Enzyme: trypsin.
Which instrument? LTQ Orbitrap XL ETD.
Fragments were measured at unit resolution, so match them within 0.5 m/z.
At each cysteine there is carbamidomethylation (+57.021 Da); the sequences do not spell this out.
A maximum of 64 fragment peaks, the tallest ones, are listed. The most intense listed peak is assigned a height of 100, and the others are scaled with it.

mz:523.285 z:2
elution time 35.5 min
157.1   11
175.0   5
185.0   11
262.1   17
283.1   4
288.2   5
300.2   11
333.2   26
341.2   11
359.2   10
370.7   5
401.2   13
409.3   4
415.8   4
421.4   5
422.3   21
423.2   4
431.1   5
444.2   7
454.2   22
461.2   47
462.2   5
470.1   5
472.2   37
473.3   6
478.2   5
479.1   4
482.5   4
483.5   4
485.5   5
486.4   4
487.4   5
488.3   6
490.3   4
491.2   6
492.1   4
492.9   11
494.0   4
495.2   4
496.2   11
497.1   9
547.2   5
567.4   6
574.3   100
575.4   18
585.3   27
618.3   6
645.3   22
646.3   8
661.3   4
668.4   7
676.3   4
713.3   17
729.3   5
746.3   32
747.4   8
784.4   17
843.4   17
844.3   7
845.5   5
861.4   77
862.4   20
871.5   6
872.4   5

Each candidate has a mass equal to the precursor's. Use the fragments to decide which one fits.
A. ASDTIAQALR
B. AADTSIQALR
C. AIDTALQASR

The answer is C.

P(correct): 0.99
Peaks accounted for: y1 (175.0); y2 (262.1); y3 (333.2); y4 (461.2); y5 (574.3); y6 (645.3); y7 (746.3); y8 (861.4); b2 (185.0); b3 (300.2); b4 (401.2); b5 (472.2); b6 (585.3); b7 (713.3); b8 (784.4); b9 (871.5); y7-NH3 (729.3); y8-H2O++ (422.3); b5-H2O (454.2); a2 (157.1); y8-H2O or a9 (843.4); y4 M+1 (462.2); b5 M+1 (473.3); y5 M+1 (575.4); y6 M+1 (646.3); y7 M+1 (747.4); y8 M+1 (862.4)